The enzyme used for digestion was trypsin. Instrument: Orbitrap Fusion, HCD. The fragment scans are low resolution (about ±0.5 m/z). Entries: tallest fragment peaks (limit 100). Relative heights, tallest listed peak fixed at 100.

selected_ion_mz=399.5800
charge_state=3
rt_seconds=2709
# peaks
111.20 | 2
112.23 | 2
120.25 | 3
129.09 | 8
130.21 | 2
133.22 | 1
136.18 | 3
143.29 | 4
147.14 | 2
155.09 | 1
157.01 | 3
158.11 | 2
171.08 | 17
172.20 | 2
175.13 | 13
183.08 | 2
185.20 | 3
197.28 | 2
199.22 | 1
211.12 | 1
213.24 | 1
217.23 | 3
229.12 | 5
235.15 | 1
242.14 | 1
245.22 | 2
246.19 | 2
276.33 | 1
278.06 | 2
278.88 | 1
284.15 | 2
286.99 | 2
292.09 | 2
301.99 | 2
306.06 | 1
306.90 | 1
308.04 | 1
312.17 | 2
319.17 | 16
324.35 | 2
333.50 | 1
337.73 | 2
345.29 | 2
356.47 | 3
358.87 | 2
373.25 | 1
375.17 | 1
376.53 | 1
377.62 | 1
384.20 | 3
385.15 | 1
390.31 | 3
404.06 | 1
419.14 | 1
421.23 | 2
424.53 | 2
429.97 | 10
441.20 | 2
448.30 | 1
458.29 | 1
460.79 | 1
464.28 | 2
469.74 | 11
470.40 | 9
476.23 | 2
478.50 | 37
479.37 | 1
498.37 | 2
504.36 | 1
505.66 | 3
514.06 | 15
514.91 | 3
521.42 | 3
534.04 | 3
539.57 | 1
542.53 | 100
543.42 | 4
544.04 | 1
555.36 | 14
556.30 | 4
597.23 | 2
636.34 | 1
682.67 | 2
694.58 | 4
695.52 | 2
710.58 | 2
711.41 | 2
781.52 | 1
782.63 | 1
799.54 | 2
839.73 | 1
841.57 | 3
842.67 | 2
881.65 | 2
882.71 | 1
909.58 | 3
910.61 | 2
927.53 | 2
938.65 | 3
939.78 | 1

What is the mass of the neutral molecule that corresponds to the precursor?
1195.718 Da, the result of (m/z minus 1.00728) times 3.

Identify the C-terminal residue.
Arginine (R)

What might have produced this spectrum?
IGAPFRPLVAR
Confidence in the match: 99%

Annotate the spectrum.
120.25 Imm-F | 171.08 b2 | 175.13 y1 | 229.12 y2-NH3 | 319.17 y8^3 | 429.97 y7^2 | 469.74 y8-NH3^2 or y8-H2O^2 | 478.50 y8^2 | 514.06 y9^2 | 542.53 y10^2 | 555.36 y5 | 556.30 y5+i